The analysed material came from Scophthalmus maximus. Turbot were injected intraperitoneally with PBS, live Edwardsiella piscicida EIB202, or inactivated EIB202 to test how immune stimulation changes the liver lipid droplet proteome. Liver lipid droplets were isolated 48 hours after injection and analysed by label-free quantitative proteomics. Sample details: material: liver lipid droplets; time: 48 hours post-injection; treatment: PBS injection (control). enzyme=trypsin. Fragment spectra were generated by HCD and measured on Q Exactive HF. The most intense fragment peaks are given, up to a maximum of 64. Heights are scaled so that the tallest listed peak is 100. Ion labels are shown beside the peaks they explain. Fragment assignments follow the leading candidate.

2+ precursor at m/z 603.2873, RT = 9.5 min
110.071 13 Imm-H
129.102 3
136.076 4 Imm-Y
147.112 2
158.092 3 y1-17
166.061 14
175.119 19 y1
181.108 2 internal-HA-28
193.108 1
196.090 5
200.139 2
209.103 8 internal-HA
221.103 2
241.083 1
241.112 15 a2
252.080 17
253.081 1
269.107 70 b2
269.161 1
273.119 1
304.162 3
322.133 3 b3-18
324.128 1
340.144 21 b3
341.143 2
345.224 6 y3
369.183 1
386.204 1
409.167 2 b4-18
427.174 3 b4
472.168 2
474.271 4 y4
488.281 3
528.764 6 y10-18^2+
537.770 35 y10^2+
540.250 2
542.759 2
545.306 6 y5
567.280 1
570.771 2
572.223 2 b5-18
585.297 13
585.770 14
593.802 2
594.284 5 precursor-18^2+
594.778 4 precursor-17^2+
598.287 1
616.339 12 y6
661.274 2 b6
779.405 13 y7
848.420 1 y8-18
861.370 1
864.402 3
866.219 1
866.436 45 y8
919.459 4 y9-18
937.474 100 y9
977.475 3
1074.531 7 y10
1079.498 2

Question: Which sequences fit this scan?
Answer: MHASYAAEGLR - highly likely

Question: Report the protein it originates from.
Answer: Glutathione peroxidase (SMAX5B_005904, A0A2U9BKE4), residues 1 to 11 (shared; other genes: 1).